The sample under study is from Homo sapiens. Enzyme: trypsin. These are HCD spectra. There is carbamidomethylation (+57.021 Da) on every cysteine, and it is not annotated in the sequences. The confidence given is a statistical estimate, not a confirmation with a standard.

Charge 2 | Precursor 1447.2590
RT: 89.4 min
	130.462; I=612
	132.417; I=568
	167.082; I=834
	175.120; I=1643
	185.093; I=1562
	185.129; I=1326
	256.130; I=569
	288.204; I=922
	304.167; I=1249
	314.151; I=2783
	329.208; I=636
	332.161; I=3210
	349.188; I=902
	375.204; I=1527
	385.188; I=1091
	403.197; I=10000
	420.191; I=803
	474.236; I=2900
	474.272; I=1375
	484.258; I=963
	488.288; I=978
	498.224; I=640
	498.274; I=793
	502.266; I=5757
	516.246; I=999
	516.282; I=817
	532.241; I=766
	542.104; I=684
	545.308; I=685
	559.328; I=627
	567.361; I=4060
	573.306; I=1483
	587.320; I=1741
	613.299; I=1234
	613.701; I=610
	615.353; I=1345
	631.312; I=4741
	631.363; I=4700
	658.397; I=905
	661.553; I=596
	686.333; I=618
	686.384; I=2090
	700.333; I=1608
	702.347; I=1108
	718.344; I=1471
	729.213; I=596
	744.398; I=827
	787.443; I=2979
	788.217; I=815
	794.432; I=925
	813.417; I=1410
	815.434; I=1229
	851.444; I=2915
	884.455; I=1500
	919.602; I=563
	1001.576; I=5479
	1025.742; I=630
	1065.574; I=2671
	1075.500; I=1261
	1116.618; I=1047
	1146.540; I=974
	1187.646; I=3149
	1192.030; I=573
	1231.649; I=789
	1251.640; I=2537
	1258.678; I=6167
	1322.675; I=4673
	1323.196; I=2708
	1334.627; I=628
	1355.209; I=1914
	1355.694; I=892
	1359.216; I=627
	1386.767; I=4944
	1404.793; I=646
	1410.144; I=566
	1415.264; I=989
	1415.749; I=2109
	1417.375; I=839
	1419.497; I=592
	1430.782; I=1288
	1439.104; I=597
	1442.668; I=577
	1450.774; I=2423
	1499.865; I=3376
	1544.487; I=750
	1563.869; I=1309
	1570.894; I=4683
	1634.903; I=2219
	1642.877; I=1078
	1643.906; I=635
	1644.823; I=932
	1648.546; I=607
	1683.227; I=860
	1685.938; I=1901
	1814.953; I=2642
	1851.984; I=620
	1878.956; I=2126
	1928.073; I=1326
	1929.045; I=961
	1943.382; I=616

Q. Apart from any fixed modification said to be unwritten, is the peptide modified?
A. Yes. The peptide carries the following: oxidation on M25.

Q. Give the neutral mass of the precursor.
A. 2892.503 Da, where the mass equals 2 times (m/z − 1.00728).

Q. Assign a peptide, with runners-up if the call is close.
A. {"IAPSFAVESIEDALKAADTIGYPVM(ox)IR": "high"}

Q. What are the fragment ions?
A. 175.120 y1, 185.129 b2, 256.130 int. APS, 288.204 y2, 314.151 int. PSF-H2O, 332.161 int. PSF, 403.197 int. APSF, 488.288 a5, 498.274 b5-H2O, 502.266 int. PSFAV, 516.282 b5, 559.328 a6, 567.361 y5-CH4SO, 587.320 b6, 631.312 int. PSFAVE, 631.363 y5, 658.397 a7, 686.384 b7, 787.443 y7-CH4SO, 794.432 y6, 813.417 b16-NH3^2, 815.434 b8, 851.444 y7, 884.455 b9-H2O, 1001.576 y9-CH4SO, 1065.574 y9, 1187.646 y11-CH4SO, 1251.640 y11, 1258.678 y12-CH4SO, 1322.675 y12, 1323.196 y25-CH4SO^2, 1355.209 y25^2, 1415.264 prec-CH4SO^2, 1450.774 y13, 1499.865 y14-CH4SO, 1563.869 y14, 1570.894 y15-CH4SO, 1634.903 y15, 1642.877 b16, 1685.938 y16-CH4SO, 1878.956 y17